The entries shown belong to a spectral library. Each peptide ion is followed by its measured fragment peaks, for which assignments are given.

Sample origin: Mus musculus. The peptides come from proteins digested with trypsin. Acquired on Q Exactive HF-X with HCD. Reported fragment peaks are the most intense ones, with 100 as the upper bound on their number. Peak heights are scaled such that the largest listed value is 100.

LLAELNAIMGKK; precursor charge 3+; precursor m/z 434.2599
98.985  27
120.081  41
129.102  50 y1-H2O+
157.134  43
173.092  40
175.119  96
199.181  100 a2+
201.087  52
201.121  13
227.175  24 b2+
233.165  20
261.161  15
299.172  14 int(LNA)
305.161  16
310.215  4
314.171  15 int(LAE)
317.164  12 int(MGK)
332.229  21 y3+
339.166  6
400.235  15
418.246  17
456.318  14
463.270  50 y4+
528.295  5
537.805  16 y10++
553.374  10
576.353  22 y5+
577.349  6
633.350  6
647.390  21 y6+
666.334  6
682.353  5
684.432  12
744.408  5 y7-NH3+
753.488  5
761.433  34 y7+
767.389  3
857.493  5 y8-NH3+
874.518  28 y8+
1003.561  10 y9+
1074.592  3 y10+
Estimated confidence: almost certain

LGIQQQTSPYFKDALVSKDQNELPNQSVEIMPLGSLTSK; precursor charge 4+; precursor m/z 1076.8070
297.155  3
299.135  2
299.171  4 int(GIQ)
312.121  2
335.192  4 y3+
340.118  2
340.161  21 int(PNQ)
347.228  3
401.738  9 y8++
409.181  10
412.258  6 b4+
427.188  8
448.274  4 y4+
485.283  13
508.252  7
535.306  4 y5+
540.309  4 b5+
586.334  9
592.332  13 y6+
614.358  3
651.337  3 b6-NH3+
655.304  12 int(PNQSVE)
656.319  5
668.366  5 b6+
689.375  7
714.387  6
729.354  5
740.845  7
768.394  7
769.406  7 b7+
776.405  13
802.467  100 y8+
815.387  17
850.946  13 y16++
918.475  7
933.507  51 y9+
982.503  6
999.493  5
1046.594  29 y10+
1110.562  5
1157.607  6 y11-H2O+
1175.631  49 y11+
1181.615  8 b21++
1246.116  9 b22++
1246.628  15 b11-NH3+
1274.701  18 y12+
1275.686  10
1294.154  10 b23-NH3++
1302.668  42 b23++
1361.729  18 y13+
1408.188  7
1472.754  8 y14-NH3+
1473.712  4
1489.732  5 b13-NH3+
1506.779  7 b13+
1507.729  7
1516.723  4
1551.719  4
1565.726  3
1630.305  4
1686.820  4
1690.836  4
1700.882  12 y16+
1748.851  5
1749.881  7
1789.956  10 b16+
1790.942  13
1835.883  3
1836.900  4
1876.955  3 b17+
Estimated confidence: almost certain